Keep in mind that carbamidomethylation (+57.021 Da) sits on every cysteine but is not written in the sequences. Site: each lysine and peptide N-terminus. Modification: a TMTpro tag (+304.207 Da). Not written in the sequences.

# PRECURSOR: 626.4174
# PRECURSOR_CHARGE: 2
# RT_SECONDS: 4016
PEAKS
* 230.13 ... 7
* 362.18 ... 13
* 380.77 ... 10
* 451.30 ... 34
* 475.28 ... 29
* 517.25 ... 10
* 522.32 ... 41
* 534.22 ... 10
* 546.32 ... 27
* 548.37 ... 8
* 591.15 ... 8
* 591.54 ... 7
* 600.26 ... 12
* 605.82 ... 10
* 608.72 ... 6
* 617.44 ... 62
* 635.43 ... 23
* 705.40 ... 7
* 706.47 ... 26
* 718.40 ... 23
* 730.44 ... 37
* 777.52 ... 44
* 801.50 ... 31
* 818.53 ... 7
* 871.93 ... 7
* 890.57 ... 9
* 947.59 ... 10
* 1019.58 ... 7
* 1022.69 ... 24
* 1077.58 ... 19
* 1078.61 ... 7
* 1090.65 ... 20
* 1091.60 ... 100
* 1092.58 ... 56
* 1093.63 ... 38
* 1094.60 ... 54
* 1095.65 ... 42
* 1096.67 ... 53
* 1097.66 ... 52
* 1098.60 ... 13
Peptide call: GIAALAK
Reliability: tentative, 50%
Other possibilities: GLAALAK (tentative, 50%)
Explained peaks under the best match:
362.18  b1
451.30  y1
475.28  b2
522.32  y2
546.32  b3
635.43  y3
706.47  y4
730.44  b5
777.52  y5
801.50  b6
890.57  y6

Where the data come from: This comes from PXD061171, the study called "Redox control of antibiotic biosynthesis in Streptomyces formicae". Sample species: Streptomyces formicae. Sample details: material: whole-cell biomass; medium: SFM agar; time: 5 days growth. The proteins had been digested by trypsin. Setup: Orbitrap Eclipse, CID. The fragment scans are low resolution (about ±0.5 m/z).